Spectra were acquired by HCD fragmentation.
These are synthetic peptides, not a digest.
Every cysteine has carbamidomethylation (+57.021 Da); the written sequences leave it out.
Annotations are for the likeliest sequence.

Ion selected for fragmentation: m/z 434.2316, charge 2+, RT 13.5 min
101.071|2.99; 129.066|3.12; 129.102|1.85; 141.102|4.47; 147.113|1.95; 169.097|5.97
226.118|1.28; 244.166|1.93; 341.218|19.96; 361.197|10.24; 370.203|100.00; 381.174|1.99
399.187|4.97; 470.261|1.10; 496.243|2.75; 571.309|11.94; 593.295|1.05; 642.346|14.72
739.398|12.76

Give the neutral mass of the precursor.
The value is 866.449 Da, the product of (m/z − 1.00728) and 2.

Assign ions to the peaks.
101.071 a2; 129.066 b2; 129.102 y1-H2O; 141.102 internal-AP-CO; 147.113 y1; 169.097 internal-AP; 226.118 b3; 244.166 y2; 341.218 y3; 361.197 y7-H2O 2+; 370.203 y7 2+; 399.187 internal-PATE; 470.261 y4; 496.243 internal-PATEP; 571.309 y5; 593.295 internal-PATEPP; 642.346 y6; 739.398 y7

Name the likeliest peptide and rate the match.
GAPATEPPK (prob. 99%)

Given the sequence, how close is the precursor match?
The theoretical value, m/z 434.2322, yields a relative error of -1.3 ppm.